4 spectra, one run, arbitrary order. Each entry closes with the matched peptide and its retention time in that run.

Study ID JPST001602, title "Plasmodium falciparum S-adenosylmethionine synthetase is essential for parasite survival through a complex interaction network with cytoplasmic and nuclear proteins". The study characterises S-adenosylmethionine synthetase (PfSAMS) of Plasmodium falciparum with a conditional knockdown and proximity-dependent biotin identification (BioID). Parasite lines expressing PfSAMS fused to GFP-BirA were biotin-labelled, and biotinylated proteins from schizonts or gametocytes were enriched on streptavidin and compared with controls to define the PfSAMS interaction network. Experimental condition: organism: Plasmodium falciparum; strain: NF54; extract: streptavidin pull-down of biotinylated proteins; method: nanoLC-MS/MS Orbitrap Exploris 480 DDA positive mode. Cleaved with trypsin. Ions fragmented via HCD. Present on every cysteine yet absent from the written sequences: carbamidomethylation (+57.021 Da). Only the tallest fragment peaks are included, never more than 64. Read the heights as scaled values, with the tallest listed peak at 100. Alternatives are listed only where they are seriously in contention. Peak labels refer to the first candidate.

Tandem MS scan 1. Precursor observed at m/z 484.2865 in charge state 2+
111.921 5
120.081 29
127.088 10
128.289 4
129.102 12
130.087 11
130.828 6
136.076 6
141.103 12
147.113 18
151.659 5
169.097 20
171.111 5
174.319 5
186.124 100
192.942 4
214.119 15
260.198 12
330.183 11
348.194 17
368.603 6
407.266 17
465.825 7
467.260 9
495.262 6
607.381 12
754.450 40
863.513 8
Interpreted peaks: Imm-F (120.081), y1-H2O (129.102), y1-NH3 (130.087), y1 (147.113), a2 (186.124), b2 (214.119), y2 (260.198), internal FSI-H2O (330.183), internal FSI (348.194), y3 (407.266), internal FSIF (495.262), y5 (607.381), y6 (754.450)
What it could be:
1. NVFSIFLK (99%)
Recorded at 40.0 min

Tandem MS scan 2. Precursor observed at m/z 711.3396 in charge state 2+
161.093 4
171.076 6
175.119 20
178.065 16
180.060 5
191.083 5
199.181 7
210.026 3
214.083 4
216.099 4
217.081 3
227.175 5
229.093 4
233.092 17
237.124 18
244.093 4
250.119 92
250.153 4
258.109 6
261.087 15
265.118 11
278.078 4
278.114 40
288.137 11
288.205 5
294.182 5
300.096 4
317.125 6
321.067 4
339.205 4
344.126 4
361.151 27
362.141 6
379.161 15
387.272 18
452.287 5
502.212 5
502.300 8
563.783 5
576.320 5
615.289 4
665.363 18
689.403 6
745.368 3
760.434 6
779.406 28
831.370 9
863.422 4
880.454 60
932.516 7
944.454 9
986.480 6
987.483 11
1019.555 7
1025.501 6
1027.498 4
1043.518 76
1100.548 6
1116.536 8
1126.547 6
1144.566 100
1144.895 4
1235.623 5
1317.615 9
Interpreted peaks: y1 (175.119), internal TN (216.099), internal YT-CO (237.124), a2 (250.119), b2-NH3 (261.087), internal YT (265.118), b2 (278.114), y2 (288.205), b3-H2O (361.151), b3 (379.161), y3 (387.272), y4 (502.300), y9-H2O^2 (563.783), y5 (665.363), y6 (779.406), y7-NH3 (863.422), y7 (880.454), y8-H2O (1025.501), y8 (1043.518), y9-H2O (1126.547), y9 (1144.566)
What it could be:
1. NYTYTNYDVLR (99%)
Recorded at 27.3 min

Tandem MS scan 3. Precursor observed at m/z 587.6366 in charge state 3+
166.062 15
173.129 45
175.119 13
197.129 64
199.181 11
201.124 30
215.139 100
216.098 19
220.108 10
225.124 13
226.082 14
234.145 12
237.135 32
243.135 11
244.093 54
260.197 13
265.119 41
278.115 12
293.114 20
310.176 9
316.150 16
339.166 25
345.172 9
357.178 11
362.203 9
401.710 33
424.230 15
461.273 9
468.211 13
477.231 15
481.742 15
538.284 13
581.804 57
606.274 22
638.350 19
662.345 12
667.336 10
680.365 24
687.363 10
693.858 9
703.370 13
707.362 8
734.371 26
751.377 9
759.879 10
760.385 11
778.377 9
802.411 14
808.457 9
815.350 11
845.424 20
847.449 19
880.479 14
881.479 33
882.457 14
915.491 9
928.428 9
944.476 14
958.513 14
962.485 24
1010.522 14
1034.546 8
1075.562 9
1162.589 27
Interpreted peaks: internal IS-CO (173.129), internal IS (201.124), a2 (215.139), internal QS (216.098), b2-H2O (225.124), internal NE-H2O (226.082), y2 (234.145), b2 (243.135), internal NE (244.093), internal SLD (316.150), b3-H2O (339.166), y3-NH3 (345.172), b3 (357.178), y3 (362.203), y7^2 (424.230), b4-H2O (468.211), y4 (477.231), y8^2 (481.742), y9^2 (538.284), y10^2 (581.804), y5 (606.274), y11^2 (638.350), y12-H2O^2 (693.858), y6 (734.371), y13-NH3^2 (751.377), y13^2 (759.879), y13^2 isotope (760.385), y7 (847.449), y8-H2O (944.476), y8 (962.485), y9 (1075.562), y10 (1162.589)
What it could be:
1. EINEISLDIKEDQSK (99%)
Recorded at 26.3 min

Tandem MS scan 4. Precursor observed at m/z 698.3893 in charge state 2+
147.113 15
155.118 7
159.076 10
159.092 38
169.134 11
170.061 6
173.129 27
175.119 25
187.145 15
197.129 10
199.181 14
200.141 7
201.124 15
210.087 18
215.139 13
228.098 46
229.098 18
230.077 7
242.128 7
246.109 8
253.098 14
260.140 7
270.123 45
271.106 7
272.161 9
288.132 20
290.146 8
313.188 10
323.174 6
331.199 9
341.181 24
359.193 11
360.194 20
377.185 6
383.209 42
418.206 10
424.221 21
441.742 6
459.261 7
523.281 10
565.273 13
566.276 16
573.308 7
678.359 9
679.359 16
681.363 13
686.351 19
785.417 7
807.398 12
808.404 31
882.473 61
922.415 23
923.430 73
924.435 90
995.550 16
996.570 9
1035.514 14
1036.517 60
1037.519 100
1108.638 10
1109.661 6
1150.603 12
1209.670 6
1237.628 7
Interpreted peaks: y1 (147.113), Imm-W (159.092), a2 (260.140), b2-H2O (270.123), b2 (288.132), internal PVY (360.194), internal YVN (377.185), b3-H2O (383.209), y3 (424.221), y7^2 (441.742), internal PVYV (459.261), y4 (523.281), y5 (686.351), y6 (785.417), y7 (882.473), y8 (995.550), y9 (1108.638), y10 (1209.670)
What it could be:
1. WTILPVYVNYK (99%)
Looks chimeric with: ASSIIDELFQDR, charge 2, m/z 697.35; its peaks: b2 (159.076), y1 (175.119), b3 (246.109), y2 (290.146), b4 (359.193), y3 (418.206), y4 (565.273), y5 (678.359), y6 (807.398), y8 (1035.514)
Recorded at 39.1 min